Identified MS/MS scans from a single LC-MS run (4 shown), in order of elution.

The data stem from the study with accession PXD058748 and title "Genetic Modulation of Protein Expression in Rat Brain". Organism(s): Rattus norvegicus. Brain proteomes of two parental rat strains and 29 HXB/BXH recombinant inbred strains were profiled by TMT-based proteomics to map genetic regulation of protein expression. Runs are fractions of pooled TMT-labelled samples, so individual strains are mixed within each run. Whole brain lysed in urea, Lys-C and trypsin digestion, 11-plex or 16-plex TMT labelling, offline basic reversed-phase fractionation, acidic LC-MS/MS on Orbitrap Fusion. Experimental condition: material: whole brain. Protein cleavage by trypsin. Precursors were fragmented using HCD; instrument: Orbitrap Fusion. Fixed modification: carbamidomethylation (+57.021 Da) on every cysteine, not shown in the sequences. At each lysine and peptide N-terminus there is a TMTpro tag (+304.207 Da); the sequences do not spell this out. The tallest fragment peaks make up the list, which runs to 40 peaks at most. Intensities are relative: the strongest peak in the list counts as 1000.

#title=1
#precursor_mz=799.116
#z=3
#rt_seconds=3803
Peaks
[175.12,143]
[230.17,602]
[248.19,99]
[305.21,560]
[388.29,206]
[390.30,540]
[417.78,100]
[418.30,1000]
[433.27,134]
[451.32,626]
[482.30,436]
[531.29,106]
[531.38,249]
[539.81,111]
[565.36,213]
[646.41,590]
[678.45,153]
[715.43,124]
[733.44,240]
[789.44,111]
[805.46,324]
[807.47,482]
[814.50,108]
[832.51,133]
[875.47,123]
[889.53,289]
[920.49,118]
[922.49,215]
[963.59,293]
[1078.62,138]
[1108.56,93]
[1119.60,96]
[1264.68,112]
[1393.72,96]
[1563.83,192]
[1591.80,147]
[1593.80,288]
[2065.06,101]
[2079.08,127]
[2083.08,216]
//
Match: ILDSVGIEADDERLNK
Certainty: 99%
Molecular formula: C91[13C]14H177N23[15N]4O35 | Cleavages seen: 14 of 15 | Residues the ladder does not order: A9-D10
Fragment assignments: y1 = 451.32, y2 = 565.36, y3 = 678.45, y4^2 = 417.78, y5 = 963.59, y5^2 = 482.30, y6 = 1078.62, y6^2 = 539.81, y8 = 1264.68, y9 = 1393.72, y11 = 1563.83, y13^2 = 875.47, b1 = 418.30, b2 = 531.38, b3 = 646.41, b4 = 733.44, b5 = 832.51, b6 = 889.53, b4-H2O = 715.43, b5-H2O = 814.50, a1 = 390.30, whole tag = 305.21

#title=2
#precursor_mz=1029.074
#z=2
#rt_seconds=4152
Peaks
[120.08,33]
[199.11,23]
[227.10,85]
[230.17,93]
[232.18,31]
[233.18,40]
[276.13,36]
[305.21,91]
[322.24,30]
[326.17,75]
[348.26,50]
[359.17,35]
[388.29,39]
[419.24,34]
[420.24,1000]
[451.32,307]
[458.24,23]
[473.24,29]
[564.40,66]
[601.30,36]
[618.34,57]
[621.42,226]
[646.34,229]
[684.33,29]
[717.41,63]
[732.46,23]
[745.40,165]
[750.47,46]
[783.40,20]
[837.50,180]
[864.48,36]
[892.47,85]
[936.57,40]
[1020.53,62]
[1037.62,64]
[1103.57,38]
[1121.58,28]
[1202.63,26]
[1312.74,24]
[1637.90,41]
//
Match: DPEVFQTVSEGLK
Certainty: 99%
Molecular formula: C80[13C]14H151N17[15N]4O29 | Cleavages seen: 11 of 12 | Taxon: Rattus norvegicus | Residues the ladder does not order: P2-E3
Fragment assignments: y1 = 451.32, y2 = 564.40, y3 = 621.42, y4 = 750.47, y5 = 837.50, y6 = 936.57, y7 = 1037.62, y9 = 1312.74, y12 = 1637.90, b1 = 420.24, b3 = 646.34, b4 = 745.40, b5 = 892.47, b6 = 1020.53, b7 = 1121.58, y4-H2O = 732.46, b7-H2O = 1103.57, b8-H2O = 1202.63, a3 = 618.34, a4 = 717.41, a5 = 864.48, int PE-CO = 199.11, int PE = 227.10, int FQ = 276.13, int PEV = 326.17, int PEVF = 473.24, int PEVFQ = 601.30, Imm-F = 120.08, whole tag = 305.21

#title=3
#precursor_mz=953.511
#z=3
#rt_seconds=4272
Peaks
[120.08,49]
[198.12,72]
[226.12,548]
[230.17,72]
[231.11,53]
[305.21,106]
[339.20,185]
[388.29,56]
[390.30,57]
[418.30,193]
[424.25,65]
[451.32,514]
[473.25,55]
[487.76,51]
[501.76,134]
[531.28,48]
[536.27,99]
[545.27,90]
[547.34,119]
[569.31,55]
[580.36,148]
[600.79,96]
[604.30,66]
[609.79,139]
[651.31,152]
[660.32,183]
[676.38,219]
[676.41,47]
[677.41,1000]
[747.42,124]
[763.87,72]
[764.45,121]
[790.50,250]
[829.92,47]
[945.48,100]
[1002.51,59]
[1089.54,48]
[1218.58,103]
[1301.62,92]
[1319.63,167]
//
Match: IEEAM[+15.9949]DGSETPQLFTVLPEK
Certainty: 90%
Molecular formula: C114[13C]14H206N24[15N]4O42S | Cleavages seen: 8 of 19 | Residues the ladder does not order: M5-V16
Fragment assignments: y1 = 451.32, y2 = 580.36, y3 = 677.41, y4 = 790.50, b1 = 418.30, b2 = 547.34, b3 = 676.38, b4 = 747.42, b6-CH4SO = 945.48, b7-CH4SO = 1002.51, b8-CH4SO = 1089.54, b9-CH4SO = 1218.58, b10-CH4SO = 1319.63, a1 = 390.30, int PQ-CO = 198.12, int PQ = 226.12, int PQL = 339.20, Imm-F = 120.08, whole tag = 305.21

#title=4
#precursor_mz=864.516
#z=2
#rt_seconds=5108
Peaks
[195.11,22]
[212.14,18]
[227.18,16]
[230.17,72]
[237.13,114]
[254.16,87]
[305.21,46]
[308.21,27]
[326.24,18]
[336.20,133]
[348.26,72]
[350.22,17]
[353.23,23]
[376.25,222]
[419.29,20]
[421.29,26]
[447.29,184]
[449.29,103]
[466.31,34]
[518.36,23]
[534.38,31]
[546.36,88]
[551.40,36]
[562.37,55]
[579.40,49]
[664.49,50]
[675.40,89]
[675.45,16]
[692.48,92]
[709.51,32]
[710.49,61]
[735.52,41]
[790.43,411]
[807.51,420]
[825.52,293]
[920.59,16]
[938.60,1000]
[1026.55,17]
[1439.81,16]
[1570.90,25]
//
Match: AAVEDPRVLLLDL
Certainty: 90%
Molecular formula: C72[13C]7H135N17[15N]2O23 | Cleavages seen: 5 of 12 | Taxon: Rattus norvegicus | Residues the ladder does not order: P6-L13
Fragment assignments: y8 = 938.60, b1 = 376.25, b2 = 447.29, b3 = 546.36, b4 = 675.40, b5 = 790.43, y8-H2O = 920.59, b7-NH3 = 1026.55, a1 = 348.26, a2 = 419.29, a3 = 518.36, int LL = 227.18, int PR = 254.16, int VLL = 326.24, int PRV = 353.23, int PRVL = 466.31, int PRVLL = 579.40, int PRVLLL = 692.48, whole tag = 305.21